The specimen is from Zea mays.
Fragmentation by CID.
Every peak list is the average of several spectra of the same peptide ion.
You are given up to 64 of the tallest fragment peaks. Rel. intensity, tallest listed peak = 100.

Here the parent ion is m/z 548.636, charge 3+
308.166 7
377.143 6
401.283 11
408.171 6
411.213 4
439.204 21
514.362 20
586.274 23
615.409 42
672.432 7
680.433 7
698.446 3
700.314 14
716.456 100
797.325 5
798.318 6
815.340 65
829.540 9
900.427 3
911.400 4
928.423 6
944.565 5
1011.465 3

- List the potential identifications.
  1. HGIMFNDITTLLLR 99%

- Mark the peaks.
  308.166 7 b3
377.143 6 internal-FND
401.283 11 y3
408.171 6 b7^2
411.213 4 a4
439.204 21 b4
514.362 20 y4
586.274 23 b5
615.409 42 y5
672.432 7 none
680.433 7 none
698.446 3 y6-H2O
700.314 14 b6
716.456 100 y6
797.325 5 b7-H2O
798.318 6 b7-NH3
815.340 65 b7
829.540 9 y7
900.427 3 a8
911.400 4 b8-NH3
928.423 6 b8
944.565 5 y8
1011.465 3 b9-H2O